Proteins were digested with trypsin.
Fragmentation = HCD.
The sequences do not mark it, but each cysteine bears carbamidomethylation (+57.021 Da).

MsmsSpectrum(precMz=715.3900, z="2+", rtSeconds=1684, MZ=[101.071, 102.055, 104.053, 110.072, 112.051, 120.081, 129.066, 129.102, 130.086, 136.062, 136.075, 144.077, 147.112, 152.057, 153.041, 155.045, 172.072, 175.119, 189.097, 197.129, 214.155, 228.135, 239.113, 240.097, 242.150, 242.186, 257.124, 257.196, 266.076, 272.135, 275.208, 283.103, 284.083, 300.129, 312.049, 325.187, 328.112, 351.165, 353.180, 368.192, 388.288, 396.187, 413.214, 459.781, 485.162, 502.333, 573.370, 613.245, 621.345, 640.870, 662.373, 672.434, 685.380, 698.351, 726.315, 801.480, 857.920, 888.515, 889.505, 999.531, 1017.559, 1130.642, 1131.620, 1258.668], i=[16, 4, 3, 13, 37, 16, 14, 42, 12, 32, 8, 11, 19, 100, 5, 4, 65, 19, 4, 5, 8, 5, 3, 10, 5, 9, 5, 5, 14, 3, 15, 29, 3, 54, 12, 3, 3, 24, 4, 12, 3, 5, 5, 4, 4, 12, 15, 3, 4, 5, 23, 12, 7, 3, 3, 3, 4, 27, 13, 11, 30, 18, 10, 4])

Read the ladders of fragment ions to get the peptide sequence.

Precursor record: m/z 715.3900 | charge 2+ | neutral mass 1428.765 Da.

From a start of water plus a proton (19.018), the y ions read from the C-terminal end:
y1 147.112: +128.094 = K
y2 275.208: +128.096 = K
y3 388.288: +113.080 = L/I
y4 502.333: +114.045 = N
y5 573.370: +71.037 = A
y6 672.434: +99.064 = V
y7 801.480: +129.046 = E
y8 888.515: +87.035 = S
y9 1017.559: +129.044 = E
y10 1130.642: +113.083 = L/I
From the final y ion to the full peptide (MH+): 299.13 = a stretch of undetermined residues

Beginning at a proton (1.007), read the b ions from the N-terminus:
b 172.072: +171.065 = a mass that would fit G + N
b 300.129: +128.057 = Q
b 413.214: +113.085 = L/I

Partial sequence: <gap 171.065>QLESEVANLKK. Any L could be I.

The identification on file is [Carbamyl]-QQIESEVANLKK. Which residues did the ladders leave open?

171.065: [Carbamyl]-Q, 171.064 by calculation
Its calculated mass is 1428.757 Da, and the precursor gives 1428.765.

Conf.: 0.90
Peak assignments: 101.071 is imm. Q | 102.055 is imm. E | 129.102 is y1-18 | 130.086 is y1-17 | 144.077 is a1 | 147.112 is y1 | 172.072 is b1 | 214.155 is internal-QI-28 | 228.135 is internal-NL | 242.150 is internal-QI | 242.186 is internal-LK | 257.196 is y2-18 | 272.135 is a2 | 275.208 is y2 | 283.103 is b2-17 | 300.129 is b2 | 388.288 is y3 | 396.187 is b3-17 | 413.214 is b3 | 502.333 is y4 | 573.370 is y5 | 621.345 is y11-17^2+ | 672.434 is y6 | 801.480 is y7 | 888.515 is y8 | 999.531 is y9-18 | 1017.559 is y9 | 1130.642 is y10